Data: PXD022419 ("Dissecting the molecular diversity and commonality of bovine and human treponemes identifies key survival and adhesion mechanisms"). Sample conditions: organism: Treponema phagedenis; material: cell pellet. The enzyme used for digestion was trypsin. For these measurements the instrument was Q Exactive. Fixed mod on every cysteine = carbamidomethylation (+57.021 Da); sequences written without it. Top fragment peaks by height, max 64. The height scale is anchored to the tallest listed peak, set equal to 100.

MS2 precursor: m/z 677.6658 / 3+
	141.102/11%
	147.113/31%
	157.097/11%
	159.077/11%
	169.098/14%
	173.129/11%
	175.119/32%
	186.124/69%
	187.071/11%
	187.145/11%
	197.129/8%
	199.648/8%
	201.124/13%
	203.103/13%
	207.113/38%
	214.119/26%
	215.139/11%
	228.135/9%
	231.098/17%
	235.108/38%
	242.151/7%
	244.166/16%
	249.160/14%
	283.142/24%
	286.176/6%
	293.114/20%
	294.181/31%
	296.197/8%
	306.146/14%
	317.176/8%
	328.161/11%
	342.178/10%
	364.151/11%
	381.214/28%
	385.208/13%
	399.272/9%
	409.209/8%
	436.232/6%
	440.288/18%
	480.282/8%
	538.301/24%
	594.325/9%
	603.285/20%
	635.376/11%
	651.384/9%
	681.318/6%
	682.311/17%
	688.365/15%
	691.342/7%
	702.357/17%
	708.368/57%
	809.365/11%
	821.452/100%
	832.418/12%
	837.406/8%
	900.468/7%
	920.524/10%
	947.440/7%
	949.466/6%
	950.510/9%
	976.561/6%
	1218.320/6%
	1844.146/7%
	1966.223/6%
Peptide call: NVSFAYGEENVLNNVSFK
Chance of being right: 99%
Modifications: none
Formula: C91H135N23O30
Monoisotopic mass: 2029.9745 Da
Error: +0.5 ppm
Explained intensity: 42%
Backbone bonds with an ion: 9 of 17
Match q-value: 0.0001
Precursor neutral mass: 2029.976 Da
Identified fragments:
147.113 y1
186.124 a2
214.119 b2
283.142 b3-H2O
294.181 y2
306.146 int SFA
328.161 int NNV
342.178 int LNN
381.214 y3
480.282 y4
594.325 y5
691.342 y6-NH3
708.368 y6
821.452 y7
920.524 y8